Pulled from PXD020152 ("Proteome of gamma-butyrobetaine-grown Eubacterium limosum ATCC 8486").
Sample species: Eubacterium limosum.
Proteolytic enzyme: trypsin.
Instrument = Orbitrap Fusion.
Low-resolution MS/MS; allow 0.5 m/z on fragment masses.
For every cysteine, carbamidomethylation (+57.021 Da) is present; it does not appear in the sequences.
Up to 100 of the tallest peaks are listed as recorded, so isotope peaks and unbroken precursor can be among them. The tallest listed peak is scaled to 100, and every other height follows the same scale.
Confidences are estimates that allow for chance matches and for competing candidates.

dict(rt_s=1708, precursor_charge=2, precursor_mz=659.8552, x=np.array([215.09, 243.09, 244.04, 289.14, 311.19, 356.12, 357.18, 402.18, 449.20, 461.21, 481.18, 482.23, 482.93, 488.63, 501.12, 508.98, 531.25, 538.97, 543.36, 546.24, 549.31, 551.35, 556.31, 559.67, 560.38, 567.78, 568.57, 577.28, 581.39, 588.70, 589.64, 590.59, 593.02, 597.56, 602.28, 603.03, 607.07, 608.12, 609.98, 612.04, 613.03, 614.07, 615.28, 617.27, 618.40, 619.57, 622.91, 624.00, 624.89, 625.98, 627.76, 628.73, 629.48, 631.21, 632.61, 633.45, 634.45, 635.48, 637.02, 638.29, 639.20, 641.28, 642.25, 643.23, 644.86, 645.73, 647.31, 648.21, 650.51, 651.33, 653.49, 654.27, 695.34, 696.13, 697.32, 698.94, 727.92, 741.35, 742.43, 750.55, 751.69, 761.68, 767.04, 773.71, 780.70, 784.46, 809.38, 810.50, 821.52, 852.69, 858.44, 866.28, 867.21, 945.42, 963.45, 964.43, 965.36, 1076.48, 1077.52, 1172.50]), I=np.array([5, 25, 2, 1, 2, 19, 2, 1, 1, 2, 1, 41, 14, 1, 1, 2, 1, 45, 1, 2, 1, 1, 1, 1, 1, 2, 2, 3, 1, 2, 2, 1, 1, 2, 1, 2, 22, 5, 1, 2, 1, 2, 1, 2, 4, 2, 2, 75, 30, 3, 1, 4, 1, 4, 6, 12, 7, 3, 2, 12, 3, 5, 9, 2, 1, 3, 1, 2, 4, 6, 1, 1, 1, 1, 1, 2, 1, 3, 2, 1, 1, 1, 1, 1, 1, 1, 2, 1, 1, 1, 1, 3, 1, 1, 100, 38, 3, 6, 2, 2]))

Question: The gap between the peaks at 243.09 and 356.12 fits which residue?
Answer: They sit 113.03 apart, and that matches leucine or isoleucine (L/I) (residue mass 113.08).

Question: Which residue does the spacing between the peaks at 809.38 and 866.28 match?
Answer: Observed 56.90, residue mass 57.02, matched to glycine (G).

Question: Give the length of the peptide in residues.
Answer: The peptide is 12 residues long.

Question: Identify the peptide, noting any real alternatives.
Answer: LEIPGGQYSNLK (99%)

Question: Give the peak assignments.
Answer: 215.09 a2 | 243.09 b2 | 356.12 b3 | 482.23 y9 2+ or a5 | 538.97 y10 2+ | 809.38 y7 | 810.50 y7 13C | 866.28 y8 | 867.21 y8 13C | 963.45 y9 | 964.43 y9 13C | 1076.48 y10 | 1077.52 y10 13C | 1172.50 b11

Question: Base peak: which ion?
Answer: m/z: 963.45 | Ion: y9 | Description: the last 9 residues (PGGQYSNLK), charge 1+

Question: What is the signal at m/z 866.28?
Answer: The signal at m/z 866.28 corresponds to y8, namely the last 8 residues (GGQYSNLK), charge 1+.

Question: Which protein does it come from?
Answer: Pyruvate carboxylase (PTZ04_14255, A0ABT5UR63), residues 826 to 837; number of other genes with the same peptide: 2.